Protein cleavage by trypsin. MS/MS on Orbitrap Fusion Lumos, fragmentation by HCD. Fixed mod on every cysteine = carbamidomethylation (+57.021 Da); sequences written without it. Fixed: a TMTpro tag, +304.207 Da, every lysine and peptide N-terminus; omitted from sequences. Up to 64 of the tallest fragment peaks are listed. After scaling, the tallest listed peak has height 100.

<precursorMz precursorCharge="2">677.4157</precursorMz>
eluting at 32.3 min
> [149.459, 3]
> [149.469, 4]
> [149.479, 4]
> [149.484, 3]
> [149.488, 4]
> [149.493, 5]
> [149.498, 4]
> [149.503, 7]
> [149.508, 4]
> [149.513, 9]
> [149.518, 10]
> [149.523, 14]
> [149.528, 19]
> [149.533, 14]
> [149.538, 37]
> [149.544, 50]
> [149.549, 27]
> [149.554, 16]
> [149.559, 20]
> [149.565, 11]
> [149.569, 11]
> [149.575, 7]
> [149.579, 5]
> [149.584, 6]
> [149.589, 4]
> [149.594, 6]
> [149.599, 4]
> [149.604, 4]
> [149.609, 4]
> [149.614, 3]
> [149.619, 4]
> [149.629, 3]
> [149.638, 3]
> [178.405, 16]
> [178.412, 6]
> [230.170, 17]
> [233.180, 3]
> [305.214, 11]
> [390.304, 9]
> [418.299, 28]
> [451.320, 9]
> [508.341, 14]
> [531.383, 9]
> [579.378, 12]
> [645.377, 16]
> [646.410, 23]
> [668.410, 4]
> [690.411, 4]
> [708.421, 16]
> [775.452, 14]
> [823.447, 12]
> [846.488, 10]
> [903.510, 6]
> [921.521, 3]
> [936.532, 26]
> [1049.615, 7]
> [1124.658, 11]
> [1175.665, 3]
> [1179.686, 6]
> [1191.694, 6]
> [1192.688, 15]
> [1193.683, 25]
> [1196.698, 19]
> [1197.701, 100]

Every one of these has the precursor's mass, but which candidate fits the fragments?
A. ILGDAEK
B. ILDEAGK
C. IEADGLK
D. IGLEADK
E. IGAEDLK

Option B: ILDEAGK. A count of matched b and y ions gives 6 for A, 12 for B, 4 for C, 4 for D and 4 for E.

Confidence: high, 99%
Fragment annotation:
- intact tag, 305.214
- a1+, 390.304
- b1+, 418.299
- y1+, 451.320
- y2+, 508.341
- b2+, 531.383
- y3+, 579.378
- b3+, 646.410
- precursor-H2O++, 668.410
- y4-H2O+, 690.411
- y4+, 708.421
- b4+, 775.452
- y5+, 823.447
- b5+, 846.488
- b6+, 903.510
- y6+, 936.532